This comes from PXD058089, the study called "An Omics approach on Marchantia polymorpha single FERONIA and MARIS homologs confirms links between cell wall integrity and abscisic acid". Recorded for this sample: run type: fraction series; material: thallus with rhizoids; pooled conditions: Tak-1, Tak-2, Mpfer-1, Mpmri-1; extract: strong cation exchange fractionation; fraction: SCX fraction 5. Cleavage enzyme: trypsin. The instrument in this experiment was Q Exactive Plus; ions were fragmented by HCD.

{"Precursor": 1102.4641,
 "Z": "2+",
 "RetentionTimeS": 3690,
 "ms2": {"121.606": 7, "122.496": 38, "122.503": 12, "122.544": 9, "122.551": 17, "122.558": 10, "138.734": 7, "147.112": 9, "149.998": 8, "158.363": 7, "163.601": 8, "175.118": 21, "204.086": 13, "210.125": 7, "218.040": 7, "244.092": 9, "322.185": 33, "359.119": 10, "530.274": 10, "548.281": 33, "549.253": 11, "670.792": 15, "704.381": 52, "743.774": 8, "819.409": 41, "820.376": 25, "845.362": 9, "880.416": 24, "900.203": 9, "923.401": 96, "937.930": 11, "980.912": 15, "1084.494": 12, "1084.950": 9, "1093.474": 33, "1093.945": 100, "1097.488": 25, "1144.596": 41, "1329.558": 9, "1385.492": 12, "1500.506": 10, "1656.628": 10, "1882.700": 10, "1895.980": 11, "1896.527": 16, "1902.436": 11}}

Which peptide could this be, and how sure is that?
NEDVGGYEQDYDDRPEFR (confidence 99%)

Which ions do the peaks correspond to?
y1 at 175.12, b2 at 244.09, y2 at 322.19, b3 at 359.12, y4-H2O at 530.27, y4 at 548.28, y10²⁺ at 670.79, y5 at 704.38, y6 at 819.41, y13²⁺ at 845.36, y15²⁺ at 923.40, y16²⁺ at 980.91, precursor-NH3²⁺ at 1093.95, y8 at 1097.49, b12 at 1385.49, b14 at 1656.63, b16 at 1882.70

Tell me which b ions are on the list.
b2, b3, b12, b14 and b16.

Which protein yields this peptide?
Eukaryotic translation initiation factor 3 subunit L (AXG93_246s1010, A0A176WAH9), residues 55 to 72 (shared; other genes: 1).